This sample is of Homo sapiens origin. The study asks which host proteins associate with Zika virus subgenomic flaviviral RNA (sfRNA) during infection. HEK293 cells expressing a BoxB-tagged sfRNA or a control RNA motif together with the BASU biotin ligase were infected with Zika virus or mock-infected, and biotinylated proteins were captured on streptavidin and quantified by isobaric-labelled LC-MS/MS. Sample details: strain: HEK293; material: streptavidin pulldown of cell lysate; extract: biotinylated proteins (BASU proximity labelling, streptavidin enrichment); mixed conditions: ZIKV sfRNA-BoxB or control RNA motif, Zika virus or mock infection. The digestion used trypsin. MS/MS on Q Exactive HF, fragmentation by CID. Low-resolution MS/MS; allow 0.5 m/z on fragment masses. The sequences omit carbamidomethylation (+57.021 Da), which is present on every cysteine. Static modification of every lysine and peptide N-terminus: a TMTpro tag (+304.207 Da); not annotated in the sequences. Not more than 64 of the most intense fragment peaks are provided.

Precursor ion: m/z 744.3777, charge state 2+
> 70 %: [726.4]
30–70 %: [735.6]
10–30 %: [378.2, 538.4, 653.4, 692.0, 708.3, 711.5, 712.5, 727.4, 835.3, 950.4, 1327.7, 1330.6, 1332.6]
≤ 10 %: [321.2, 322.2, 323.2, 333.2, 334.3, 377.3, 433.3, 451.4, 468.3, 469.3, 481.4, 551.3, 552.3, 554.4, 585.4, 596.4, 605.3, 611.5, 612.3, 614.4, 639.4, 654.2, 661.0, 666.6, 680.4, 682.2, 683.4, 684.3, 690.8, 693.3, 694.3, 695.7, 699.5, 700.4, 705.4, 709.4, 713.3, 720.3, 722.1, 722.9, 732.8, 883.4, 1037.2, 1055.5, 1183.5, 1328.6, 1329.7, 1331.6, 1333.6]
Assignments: 451.4 y1 +K; 538.4 y2 +S; 653.4 y3 +D; 883.4 y5 +DD; 1055.5 y7 +GD; 605.3 b3 +QGD; 720.3 b4 +D; 835.3 b5 +D; 950.4 b6 +D; 735.6 precursor-H2O 2+
Top candidate: QGDDDDSK
Confidence: very high, 99%
Other contenders: none close
Mods: only the fixed ones
Formula: C48[13C]14H100N12[15N]4O25
Explained intensity: 19%
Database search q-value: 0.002
Protein match: Pumilio homolog 2 (PUM2, Q8TB72)
Taxon: Homo sapiens
Measured neutral mass: 1486.741 Da
Stretches of unproven order: G2-D3